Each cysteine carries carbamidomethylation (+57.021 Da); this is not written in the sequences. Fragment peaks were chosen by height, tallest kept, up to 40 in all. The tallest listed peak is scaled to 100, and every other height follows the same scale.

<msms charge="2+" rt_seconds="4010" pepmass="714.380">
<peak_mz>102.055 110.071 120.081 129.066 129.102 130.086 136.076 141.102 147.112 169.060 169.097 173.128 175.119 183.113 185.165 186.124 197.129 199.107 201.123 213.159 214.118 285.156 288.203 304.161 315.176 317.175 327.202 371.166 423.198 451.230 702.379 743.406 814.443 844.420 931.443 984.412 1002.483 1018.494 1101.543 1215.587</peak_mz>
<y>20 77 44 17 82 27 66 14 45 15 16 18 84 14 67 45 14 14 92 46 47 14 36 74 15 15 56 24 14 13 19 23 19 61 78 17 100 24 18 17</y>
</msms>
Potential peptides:
* LVNVASPNTIDER (0.99)
Chemical formula: C60H102N18O22; Calculated monoisotopic mass: 1426.7416 Da; Matched intensity: 48%; Bonds covered: 7 of 12; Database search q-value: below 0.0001; Precursor neutral mass: 1426.745 Da; Stretches of unproven order: L1-V2, P7-D11
Annotation:
ion	m/z
imm E	102.06
y1	175.12
a2	185.17
internal-VN-CO	186.12
b2	213.16
internal-VN	214.12
internal-NVA	285.16
y2	304.16
b3	327.20
y7	844.42
y8	931.44
y9	1002.48
y10	1101.54
y11	1215.59

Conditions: Species sampled: Schistosoma mansoni. Sample details: material: male head; time: adult, 45 days after mouse infection; sex: male. enzyme=trypsin.